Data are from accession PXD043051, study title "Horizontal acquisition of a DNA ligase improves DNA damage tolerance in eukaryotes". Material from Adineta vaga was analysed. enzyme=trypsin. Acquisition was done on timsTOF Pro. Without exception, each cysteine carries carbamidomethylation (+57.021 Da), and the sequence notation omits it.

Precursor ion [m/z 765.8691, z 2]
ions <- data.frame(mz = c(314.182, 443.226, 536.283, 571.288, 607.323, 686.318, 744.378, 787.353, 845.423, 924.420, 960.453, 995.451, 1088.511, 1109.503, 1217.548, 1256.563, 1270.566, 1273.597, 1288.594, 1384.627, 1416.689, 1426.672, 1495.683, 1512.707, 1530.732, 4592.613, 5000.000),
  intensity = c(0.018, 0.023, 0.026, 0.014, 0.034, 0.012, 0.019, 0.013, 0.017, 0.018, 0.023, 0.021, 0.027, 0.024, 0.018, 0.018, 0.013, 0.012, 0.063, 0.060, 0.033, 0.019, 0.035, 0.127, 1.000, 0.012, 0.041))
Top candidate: NKAEQDTHANFQK - 99%
PTMs: none
Elemental formula: C64H99N21O23
Mass error: +0.9 ppm
Explained intensity: 86%
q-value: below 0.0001
What each peak is: 1530.732 p; 1288.594 y11; 1384.627 b12; 607.323 y5; 1416.689 y12; 1088.511 y9; 536.283 y4; 1109.503 b10; 443.226 b4; 960.453 y8; 995.451 b9; 744.378 y6; 924.420 b8; 1256.563 b11; 1217.548 y10; 314.182 b3; 845.423 y7; 571.288 b5; 787.353 b7; 1270.566 y11-H2O; 686.318 b6